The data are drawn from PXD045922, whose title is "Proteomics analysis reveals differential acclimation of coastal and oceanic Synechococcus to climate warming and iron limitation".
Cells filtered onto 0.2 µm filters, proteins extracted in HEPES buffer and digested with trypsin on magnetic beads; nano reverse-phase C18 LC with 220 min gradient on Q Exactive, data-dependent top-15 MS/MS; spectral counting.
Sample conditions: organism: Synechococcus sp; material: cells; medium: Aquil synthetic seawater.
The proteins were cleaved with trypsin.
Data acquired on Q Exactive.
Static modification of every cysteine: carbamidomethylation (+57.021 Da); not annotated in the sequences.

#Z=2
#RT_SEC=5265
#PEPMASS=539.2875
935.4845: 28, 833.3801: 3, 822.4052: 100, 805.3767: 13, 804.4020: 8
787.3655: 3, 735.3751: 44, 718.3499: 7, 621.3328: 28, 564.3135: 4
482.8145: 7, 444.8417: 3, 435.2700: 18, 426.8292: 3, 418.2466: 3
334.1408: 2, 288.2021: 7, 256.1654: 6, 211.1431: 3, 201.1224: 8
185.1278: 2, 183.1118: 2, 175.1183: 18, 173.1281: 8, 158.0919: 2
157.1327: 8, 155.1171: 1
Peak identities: a2+ = 157.1327; y1-NH3+ = 158.0919; y1+ = 175.1183; b2+ = 185.1278; b3+ = 256.1654; int(ADF) = 334.1408; b8-NH3+ = 787.3655; y7-NH3+ = 805.3767; y7+ = 822.4052
Candidate: AIADFSQAVR (unlikely)